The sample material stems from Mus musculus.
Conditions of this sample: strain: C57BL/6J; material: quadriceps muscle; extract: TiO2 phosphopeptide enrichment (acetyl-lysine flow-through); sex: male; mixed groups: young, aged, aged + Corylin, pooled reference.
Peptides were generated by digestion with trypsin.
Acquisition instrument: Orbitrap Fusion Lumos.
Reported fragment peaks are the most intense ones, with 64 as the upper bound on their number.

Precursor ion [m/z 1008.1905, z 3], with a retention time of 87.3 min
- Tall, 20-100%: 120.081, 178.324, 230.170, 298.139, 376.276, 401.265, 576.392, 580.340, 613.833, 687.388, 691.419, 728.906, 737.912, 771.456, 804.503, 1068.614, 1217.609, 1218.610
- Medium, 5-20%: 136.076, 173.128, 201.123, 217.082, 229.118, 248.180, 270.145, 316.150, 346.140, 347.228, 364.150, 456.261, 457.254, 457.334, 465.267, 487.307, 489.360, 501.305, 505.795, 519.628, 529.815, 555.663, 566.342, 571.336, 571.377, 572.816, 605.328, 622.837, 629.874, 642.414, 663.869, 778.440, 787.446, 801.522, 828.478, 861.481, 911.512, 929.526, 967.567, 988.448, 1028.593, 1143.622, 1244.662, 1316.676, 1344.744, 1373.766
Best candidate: K(tmt)VNAEGTVDTVFSEVC(mmts)TYLDSLK(tmt)
Confidence: confident, 98%
Mods: a TMT 6/10/11-plex tag on K1, methylthio (MMTS) blocking on C16 and a TMT 6/10/11-plex tag on K23
Formula: C127[13C]8H218N28[15N]2O43S2
Calculated mass: 3021.5445 Da
Precursor mass error: +1.7 ppm
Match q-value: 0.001
Protein's organism: Mus musculus
Observed mass: 3021.550 Da
Residues the ladder does not order: K1-V2, V11-E14
Annotation:
m/z 376.276: y1
m/z 489.360: y2
m/z 576.392: y3
m/z 691.419: y4
m/z 804.503: y5
m/z 967.567: y6
m/z 1068.614: y7
m/z 1217.609: y8
m/z 1316.676: y9
m/z 457.334: b2
m/z 571.377: b3
m/z 642.414: b4
m/z 771.456: b5
m/z 828.478: b6
m/z 929.526: b7
m/z 465.267: b7^2
m/z 1028.593: b8
m/z 1143.622: b9
m/z 1244.662: b10
m/z 622.837: b10^2
m/z 911.512: b7-H2O
m/z 456.261: b7-H2O^2
m/z 505.795: b8-H2O^2
m/z 613.833: b10-H2O^2
m/z 173.128: int(TV-CO)
m/z 201.123: int(TV)
m/z 217.082: int(DT)
m/z 229.118: int(EV)
m/z 298.139: int(TVD-H2O)
m/z 316.150: int(TVD)
m/z 346.140: int(FSE-H2O)
m/z 364.150: int(FSE)
m/z 120.081: F immonium
m/z 136.076: Y immonium
m/z 230.170: whole tag
m/z 1218.610: y8 M+1